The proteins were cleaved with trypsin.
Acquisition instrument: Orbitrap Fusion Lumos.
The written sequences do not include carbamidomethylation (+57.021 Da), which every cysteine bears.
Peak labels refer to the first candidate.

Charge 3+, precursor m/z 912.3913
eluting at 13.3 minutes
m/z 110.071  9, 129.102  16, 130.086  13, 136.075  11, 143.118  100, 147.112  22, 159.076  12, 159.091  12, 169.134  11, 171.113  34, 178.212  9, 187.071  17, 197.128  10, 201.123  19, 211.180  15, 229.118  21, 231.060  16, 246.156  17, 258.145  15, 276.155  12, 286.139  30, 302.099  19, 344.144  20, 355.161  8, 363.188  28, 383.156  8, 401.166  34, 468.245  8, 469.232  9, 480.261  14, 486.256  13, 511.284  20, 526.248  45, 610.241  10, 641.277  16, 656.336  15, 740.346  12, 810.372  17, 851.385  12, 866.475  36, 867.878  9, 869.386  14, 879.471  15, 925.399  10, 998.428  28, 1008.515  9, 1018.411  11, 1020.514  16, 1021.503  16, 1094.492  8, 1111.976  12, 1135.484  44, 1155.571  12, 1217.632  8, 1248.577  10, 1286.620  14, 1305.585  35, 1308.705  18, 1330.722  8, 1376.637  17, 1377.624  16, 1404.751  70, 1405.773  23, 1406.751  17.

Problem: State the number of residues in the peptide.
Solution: Residue count: 25.

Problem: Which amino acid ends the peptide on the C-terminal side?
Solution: Lysine, written K.

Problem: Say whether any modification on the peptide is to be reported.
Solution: Modifications to report: none.

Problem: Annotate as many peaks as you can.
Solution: {"147.112": "y1", "276.155": "y2", "363.188": "y3", "526.248": "y4", "641.277": "y5", "740.346": "y6", "869.386": "y7", "998.428": "y8", "1135.484": "y9", "1248.577": "y10", "1305.585": "y11", "1376.637": "y12", "810.372": "y14++", "867.878": "y15++", "925.399": "y16++", "171.113": "b2", "286.139": "b3", "401.166": "b4", "129.102": "y1-H2O", "130.086": "y1-NH3", "851.385": "y7-H2O", "383.156": "b4-H2O", "143.118": "a2", "258.145": "a3", "159.076": "int DA-CO", "187.071": "int DA", "201.123": "int LD-CO", "229.118": "int LD", "231.060": "int DD", "302.099": "int DAD", "344.144": "int LDD", "110.071": "imm H", "136.075": "imm Y", "159.091": "imm W"}

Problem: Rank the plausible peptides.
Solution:
1) GLDDLDADADDGWAGLHEEVDYSEK, 0.99